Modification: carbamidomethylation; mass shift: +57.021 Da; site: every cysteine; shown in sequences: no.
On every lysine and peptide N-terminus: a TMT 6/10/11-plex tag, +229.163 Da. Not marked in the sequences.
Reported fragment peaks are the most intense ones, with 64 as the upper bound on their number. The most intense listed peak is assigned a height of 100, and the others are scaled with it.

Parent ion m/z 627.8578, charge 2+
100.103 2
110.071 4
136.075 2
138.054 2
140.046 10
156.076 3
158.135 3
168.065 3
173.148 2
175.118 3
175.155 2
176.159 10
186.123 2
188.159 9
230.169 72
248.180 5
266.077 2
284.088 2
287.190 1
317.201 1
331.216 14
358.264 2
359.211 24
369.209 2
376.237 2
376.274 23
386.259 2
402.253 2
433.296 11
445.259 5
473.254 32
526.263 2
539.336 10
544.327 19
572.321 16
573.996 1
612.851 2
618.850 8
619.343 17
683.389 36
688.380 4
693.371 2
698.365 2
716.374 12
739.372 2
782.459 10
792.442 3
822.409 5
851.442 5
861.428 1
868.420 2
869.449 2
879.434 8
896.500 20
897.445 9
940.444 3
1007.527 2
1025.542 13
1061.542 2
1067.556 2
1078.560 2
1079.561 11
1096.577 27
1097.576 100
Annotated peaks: 376.274 (y1), 539.336 (y2), 683.389 (y4), 782.459 (y5), 896.500 (y6), 359.211 (b1), 473.254 (b2), 572.321 (b3), 716.374 (b5), 879.434 (b6), 358.264 (y1-H2O), 698.365 (b5-H2O), 861.428 (b6-H2O), 331.216 (a1), 445.259 (a2), 544.327 (a3), 688.380 (a5), 851.442 (a6), 618.850 (precursor-H2O^2), 619.343 (precursor-NH3^2), 136.075 (Imm-Y), 230.169 (intact tag)
Top candidate: ENVGSYK (prob. 95%)
Modifications: only the fixed ones
Elemental formula: C50[13C]8H93N11[15N]2O17
Matched intensity: 56%
Cleavages seen: 5 of 6
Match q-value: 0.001
From protein: ADP-ribosylation factor-related protein 1 (NEMVEDRAFT_v1g79420, A7REZ8)
Organism: Nematostella vectensis
Precursor neutral mass: 1253.701 Da
Residues whose order the peaks leave open: G4-S5

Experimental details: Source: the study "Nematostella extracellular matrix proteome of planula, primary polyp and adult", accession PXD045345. This one is from Nematostella vectensis. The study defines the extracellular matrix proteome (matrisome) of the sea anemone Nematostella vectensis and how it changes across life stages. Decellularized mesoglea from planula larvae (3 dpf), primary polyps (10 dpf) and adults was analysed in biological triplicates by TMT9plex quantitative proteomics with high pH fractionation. The sample: material: decellularized mesoglea (extracellular matrix). Protease used: trypsin. The instrument used was Q Exactive.